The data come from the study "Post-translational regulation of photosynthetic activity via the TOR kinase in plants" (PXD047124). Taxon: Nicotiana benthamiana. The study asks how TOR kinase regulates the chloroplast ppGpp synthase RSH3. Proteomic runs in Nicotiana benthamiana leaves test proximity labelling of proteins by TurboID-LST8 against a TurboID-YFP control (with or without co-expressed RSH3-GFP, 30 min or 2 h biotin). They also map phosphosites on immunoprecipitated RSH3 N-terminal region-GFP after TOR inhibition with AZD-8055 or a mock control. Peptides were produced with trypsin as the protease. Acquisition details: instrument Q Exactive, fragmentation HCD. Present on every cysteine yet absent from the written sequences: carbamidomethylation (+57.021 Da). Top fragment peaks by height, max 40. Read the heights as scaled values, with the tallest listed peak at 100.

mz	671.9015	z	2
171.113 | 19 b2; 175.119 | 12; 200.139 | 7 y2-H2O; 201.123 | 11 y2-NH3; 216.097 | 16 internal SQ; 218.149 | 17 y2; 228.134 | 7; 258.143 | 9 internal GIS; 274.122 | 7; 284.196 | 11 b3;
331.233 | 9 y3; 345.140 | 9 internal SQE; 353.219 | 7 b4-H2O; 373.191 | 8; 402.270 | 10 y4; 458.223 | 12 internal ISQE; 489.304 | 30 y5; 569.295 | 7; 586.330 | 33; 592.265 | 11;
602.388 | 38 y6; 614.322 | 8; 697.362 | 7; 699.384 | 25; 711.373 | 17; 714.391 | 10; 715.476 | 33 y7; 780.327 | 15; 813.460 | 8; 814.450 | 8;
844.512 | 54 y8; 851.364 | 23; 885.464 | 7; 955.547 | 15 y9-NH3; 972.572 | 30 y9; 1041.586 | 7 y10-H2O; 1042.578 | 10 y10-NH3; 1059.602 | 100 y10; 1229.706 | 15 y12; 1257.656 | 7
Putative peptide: LGISQEIISALAK - 0.99
Formula: C60H107N15O19; Monoisotopic mass: 1341.7868 Da; Mass error: +1.3 ppm; Share of listed intensity explained: 68%; Bond coverage: 11 of 12; Source protein: DEAD-box ATP-dependent RNA helicase 53-like (LOC104221626, A0A1U7W9U7); Location: 104-116; Neutral mass: 1341.788 Da; Order not fixed by the main ion series: A12-K13